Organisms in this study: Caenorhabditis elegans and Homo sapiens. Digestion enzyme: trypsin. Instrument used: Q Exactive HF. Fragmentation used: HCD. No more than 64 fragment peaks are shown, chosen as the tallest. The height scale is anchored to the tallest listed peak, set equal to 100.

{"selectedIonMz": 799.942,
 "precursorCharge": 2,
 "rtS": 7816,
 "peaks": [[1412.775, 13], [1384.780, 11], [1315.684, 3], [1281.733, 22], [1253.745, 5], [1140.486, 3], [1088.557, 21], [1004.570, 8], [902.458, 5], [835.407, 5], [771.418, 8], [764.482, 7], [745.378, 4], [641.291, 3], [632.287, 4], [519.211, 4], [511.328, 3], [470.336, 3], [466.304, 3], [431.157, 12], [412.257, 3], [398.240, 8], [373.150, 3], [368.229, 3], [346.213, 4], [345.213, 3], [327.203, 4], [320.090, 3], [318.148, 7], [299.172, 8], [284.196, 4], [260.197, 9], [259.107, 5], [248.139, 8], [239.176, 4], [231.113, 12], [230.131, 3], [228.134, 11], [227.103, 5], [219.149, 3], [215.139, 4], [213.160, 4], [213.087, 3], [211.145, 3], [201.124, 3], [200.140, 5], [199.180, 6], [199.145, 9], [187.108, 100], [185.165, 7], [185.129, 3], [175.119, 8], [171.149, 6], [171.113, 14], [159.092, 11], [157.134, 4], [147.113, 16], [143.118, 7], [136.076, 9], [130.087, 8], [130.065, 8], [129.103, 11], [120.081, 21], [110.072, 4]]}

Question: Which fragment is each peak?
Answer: 187.11 y2; 318.15 y3; 641.29 y6; 835.41 y8; 1088.56 y10; 1315.68 y12; 171.11 b2; 284.20 b3; 398.24 b4; 511.33 b5; 764.48 b7; 1281.73 b12; 1412.78 b13; 143.12 a2; 1253.75 a12; 1384.78 a13; 157.13 internal-AL-CO; 185.13 internal-AL; 200.14 internal-LN-CO; 211.15 internal-LP; 227.10 internal-PE; 228.13 internal-LN; 299.17 internal-ALN; 412.26 internal-ALNL

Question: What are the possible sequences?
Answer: VALNLPRPPPPEMPA (prob. 99%)

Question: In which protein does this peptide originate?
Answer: Phosphate carrier protein, mitochondrial (F01G4.6, P40614, Caenorhabditis elegans), residues 316 to 330 (other genes whose proteins hold it: 1).